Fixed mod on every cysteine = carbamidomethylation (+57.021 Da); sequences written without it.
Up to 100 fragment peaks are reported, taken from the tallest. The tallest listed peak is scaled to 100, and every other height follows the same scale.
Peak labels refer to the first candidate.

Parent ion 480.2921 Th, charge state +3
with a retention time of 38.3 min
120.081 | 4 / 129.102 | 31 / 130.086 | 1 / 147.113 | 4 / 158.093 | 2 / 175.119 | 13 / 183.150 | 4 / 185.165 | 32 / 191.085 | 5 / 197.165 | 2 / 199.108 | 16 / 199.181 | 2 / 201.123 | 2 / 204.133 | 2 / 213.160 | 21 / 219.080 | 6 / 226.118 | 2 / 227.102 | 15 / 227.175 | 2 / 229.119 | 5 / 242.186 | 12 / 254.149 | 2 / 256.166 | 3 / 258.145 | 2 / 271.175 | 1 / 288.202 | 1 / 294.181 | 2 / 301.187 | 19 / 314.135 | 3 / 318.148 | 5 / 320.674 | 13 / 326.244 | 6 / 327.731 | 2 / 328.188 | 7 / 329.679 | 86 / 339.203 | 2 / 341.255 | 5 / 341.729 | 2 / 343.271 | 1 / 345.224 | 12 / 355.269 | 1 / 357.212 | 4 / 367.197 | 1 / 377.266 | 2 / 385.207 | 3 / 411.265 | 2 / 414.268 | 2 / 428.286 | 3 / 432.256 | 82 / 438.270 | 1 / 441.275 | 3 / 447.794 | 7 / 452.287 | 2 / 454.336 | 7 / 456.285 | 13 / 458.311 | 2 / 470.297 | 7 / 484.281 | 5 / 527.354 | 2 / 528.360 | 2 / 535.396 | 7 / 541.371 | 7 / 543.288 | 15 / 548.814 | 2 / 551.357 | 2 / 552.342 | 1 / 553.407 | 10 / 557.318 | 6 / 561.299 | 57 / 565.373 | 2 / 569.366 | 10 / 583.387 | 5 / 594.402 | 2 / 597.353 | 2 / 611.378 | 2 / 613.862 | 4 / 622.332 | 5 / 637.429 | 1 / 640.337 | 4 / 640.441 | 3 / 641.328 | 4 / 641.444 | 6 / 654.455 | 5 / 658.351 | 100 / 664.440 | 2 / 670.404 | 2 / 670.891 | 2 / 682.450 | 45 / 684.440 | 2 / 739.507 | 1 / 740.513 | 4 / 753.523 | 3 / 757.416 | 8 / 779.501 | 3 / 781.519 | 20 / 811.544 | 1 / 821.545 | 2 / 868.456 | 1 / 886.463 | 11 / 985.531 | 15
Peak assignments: 658.351 -> y6, 329.679 -> y6²⁺, 432.256 -> y4, 561.299 -> y5, 682.450 -> b6, 185.165 -> a2, 213.160 -> b2, 781.519 -> b7, 199.108 -> internal-PE-CO, 985.531 -> y9, 227.102 -> internal-PE, 543.288 -> y5-H2O, 456.285 -> internal-KVEV, 175.119 -> y1, 320.674 -> y6-H2O²⁺, 242.186 -> internal-LK, 345.224 -> y3, 886.463 -> y8, 553.407 -> b5, 757.416 -> y7, 454.336 -> b4, 535.396 -> b5-H2O, 328.188 -> internal-VEV, 470.297 -> internal-LKVE, 557.318 -> y10²⁺, 326.244 -> b3, 229.119 -> internal-VE, 341.255 -> internal-LKV, 654.455 -> a6, 640.337 -> y6-H2O, 357.212 -> internal-KVE, 613.862 -> y11²⁺, 641.328 -> y6-NH3, 753.523 -> a7, 314.135 -> internal-PES, 158.093 -> y1-NH3, 670.404 -> y12²⁺, 199.181 -> internal-LL-CO, 664.440 -> b6-H2O, 227.175 -> internal-LL, 201.123 -> internal-VE-CO, 341.729 -> b6²⁺, 339.203 -> internal-KVE-H2O, 258.145 -> internal-SGL, 288.202 -> y2, 868.456 -> y8-H2O, 271.175 -> y2-NH3, 355.269 -> internal-LLK
Leading candidate: VLLKVEVPESGLR, probability 99%
Mods: none
Formula: C65H115N17O19
Monoisotopic mass: 1437.8555 Da
Precursor error: -0.7 ppm
Matched intensity: 78%

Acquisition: Sample conditions: run type: standard. Ions fragmented via HCD. These are synthetic peptides, not a digest.